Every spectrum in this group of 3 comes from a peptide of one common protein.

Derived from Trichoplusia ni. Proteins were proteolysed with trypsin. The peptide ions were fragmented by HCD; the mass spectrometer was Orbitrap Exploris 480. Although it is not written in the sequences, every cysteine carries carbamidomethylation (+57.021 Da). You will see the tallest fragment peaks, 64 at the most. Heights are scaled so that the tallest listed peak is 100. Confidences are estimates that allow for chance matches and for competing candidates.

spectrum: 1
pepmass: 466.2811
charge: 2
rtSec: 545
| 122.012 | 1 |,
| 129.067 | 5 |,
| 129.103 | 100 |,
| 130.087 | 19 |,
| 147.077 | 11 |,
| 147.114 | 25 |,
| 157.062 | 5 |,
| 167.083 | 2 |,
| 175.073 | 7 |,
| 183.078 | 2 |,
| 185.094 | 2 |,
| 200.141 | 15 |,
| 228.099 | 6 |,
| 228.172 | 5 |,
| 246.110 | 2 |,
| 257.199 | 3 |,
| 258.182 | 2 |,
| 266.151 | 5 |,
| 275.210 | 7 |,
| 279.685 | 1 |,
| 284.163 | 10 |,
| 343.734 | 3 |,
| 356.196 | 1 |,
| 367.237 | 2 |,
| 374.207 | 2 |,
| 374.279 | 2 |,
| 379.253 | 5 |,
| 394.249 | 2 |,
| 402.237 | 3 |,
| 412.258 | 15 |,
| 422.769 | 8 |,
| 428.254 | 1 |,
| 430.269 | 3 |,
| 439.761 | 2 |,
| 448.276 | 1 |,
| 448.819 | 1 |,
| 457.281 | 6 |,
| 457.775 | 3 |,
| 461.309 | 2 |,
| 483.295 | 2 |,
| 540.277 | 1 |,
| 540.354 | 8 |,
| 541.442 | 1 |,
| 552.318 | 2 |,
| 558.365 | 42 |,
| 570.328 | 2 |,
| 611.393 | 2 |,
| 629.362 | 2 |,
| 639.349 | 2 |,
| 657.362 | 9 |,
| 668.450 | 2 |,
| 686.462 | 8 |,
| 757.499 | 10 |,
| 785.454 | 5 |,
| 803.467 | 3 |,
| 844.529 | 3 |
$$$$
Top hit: SSAKPSVKK
Conf.: confident
Peak identities: y1-H2O 129.103; y1-NH3 130.087; a2 147.077; y1 147.114; b2-H2O 157.062; internal-PS-H2O 167.083; b2 175.073; internal-PS 185.094; internal-AK 200.141; b3-H2O 228.099; internal-VK 228.172; b3 246.110; y2-H2O 257.199; y2-NH3 258.182; internal-PSV-H2O 266.151; y2 275.210; y5 2+ 279.685; internal-PSV 284.163; y6 2+ 343.734; b4-H2O 356.196; b4 374.207; y3 374.279; y7 2+ 379.253; internal-KPSV 412.258; y8 2+ 422.769; precursor-H2O 2+ 457.281; precursor-NH3 2+ 457.775; y4 461.309; b6-H2O 540.277; y5-H2O 540.354; y5 558.365; a7 629.362; b7-H2O 639.349; b7 657.362; y6-H2O 668.450; y6 686.462; y7 757.499; b8 785.454; y8 844.529

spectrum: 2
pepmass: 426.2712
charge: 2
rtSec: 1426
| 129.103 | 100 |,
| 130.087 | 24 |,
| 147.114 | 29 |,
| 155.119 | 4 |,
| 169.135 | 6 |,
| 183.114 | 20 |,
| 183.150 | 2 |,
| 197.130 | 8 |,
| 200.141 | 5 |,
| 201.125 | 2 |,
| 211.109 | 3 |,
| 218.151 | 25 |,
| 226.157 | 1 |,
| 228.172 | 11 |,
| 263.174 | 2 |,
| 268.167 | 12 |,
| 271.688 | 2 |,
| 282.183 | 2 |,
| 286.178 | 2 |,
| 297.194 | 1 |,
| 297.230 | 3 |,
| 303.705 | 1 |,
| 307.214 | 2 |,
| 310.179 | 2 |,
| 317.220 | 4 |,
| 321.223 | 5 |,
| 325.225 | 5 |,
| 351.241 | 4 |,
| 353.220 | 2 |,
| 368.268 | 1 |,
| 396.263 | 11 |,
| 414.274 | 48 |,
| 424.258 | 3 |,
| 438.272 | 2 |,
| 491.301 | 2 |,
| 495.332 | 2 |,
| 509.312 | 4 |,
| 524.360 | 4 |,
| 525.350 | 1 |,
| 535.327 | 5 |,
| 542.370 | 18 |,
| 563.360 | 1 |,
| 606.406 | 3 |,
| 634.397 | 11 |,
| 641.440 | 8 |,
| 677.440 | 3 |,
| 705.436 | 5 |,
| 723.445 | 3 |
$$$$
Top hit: [Gln->pyro-Glu]-QVVKPVAK
Conf.: confident
Peak identities: y1-H2O 129.103; y1-NH3 130.087; y1 147.114; internal-PV-CO 169.135; a2 183.114; internal-PV 197.130; y2-H2O 200.141; y2-NH3 201.125; b2 211.109; y2 218.151; internal-KP 226.157; internal-VK 228.172; y5-NH3 2+ 263.174; b5 2+ 268.167; y5 2+ 271.688; a3 282.183; b3 310.179; y3 317.220; y6 2+ 321.223; internal-VKP 325.225; b7 2+ 353.220; y4-H2O 396.263; y4 414.274; b4 438.272; b5 535.327; y5 542.370; a6 606.406; b6 634.397; y6 641.440; a7 677.440; b7 705.436

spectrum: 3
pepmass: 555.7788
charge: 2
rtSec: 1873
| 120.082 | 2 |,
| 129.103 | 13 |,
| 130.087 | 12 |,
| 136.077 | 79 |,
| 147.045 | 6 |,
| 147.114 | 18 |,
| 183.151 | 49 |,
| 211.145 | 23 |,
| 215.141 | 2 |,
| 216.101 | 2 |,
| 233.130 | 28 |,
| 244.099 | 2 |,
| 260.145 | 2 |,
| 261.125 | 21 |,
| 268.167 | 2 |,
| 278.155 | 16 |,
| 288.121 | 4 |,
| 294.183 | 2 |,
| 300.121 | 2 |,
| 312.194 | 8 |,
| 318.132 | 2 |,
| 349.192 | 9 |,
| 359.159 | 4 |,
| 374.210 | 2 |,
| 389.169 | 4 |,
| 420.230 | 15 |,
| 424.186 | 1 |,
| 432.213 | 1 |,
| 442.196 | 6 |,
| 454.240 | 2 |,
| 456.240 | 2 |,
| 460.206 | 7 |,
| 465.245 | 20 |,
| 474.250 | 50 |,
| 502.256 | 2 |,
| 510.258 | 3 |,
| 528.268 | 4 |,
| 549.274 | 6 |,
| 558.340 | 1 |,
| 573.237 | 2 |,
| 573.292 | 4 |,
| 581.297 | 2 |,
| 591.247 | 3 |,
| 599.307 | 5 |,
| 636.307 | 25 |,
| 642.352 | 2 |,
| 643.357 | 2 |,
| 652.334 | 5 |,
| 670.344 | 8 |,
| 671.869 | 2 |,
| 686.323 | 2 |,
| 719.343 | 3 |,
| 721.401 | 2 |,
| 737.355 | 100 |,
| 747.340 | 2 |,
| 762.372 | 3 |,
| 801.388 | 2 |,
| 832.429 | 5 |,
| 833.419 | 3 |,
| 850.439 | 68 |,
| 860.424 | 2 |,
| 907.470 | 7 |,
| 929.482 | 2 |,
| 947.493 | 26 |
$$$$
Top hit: YPLTSEAAMK
Conf.: confident
Peak identities: y1-H2O 129.103; y1-NH3 130.087; imm. Y 136.077; y1 147.114; internal-PL-CO 183.151; internal-PL 211.145; internal-LT 215.141; a2 233.130; y2-H2O 260.145; b2 261.125; y2 278.155; internal-SEA 288.121; internal-PLT-H2O 294.183; internal-TSE-H2O 300.121; internal-PLT 312.194; internal-TSE 318.132; y3 349.192; internal-SEAA 359.159; b3 374.210; internal-TSEA 389.169; y4 420.230; y9-H2O 2+ 465.245; y9 2+ 474.250; internal-PLTSE 528.268; y5 549.274; internal-PLTSEA 599.307; y6 636.307; y7-H2O 719.343; y7 737.355; b7 762.372; y8-H2O 832.429; y8 850.439; y9-H2O 929.482; y9 947.493

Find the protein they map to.
60S ribosomal protein L23a (LOC113507000, A0A7E5WZK0).

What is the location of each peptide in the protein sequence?
SSAKPSVKK (114-122), QVVKPVAK (155-162), YPLTSEAAMK (221-230).

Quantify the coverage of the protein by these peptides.
Coverage: 27 of 298 residues, 9%.